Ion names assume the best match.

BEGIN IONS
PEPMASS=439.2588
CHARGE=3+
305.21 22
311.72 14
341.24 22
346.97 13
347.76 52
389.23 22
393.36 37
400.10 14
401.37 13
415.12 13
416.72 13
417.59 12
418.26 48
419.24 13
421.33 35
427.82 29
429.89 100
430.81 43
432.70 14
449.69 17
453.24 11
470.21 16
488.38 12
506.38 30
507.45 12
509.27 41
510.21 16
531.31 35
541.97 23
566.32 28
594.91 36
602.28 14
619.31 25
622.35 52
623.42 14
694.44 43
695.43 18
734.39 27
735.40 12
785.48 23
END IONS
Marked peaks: y3 = 305.21; y4 = 418.26; y5 = 531.31; y6 = 694.44; y6 2+ = 347.76; y9 2+ = 488.38; b3 = 341.24; b5 = 509.27; b6 = 622.35; b6 2+ = 311.72; b7 = 785.48; b7 2+ = 393.36; b8 2+ = 449.69; b9 2+ = 506.38; b10 2+ = 541.97; y4 iso1 = 419.24; b5 iso1 = 510.21; b6 iso1 = 623.42; y6 iso1 = 695.43
Proposed peptide: KPDPAIYLLASK
P(correct): 99%
Molecular formula: C62H102N14O17; Theoretical neutral mass: 1314.7547 Da; Mass error: -0.1 ppm; Share of listed intensity explained: 51%; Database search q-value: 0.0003; Neutral mass: 1314.755 Da

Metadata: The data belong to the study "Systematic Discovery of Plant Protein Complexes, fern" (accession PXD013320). Source species: Ceratopteris richardii. Experimental condition: run type: fraction series; material: frond extract; extract: native extract, size exclusion chromatography. Proteolytic enzyme: trypsin. Acquisition instrument: Orbitrap Fusion. Fragments were measured at unit resolution, so match them within 0.5 m/z.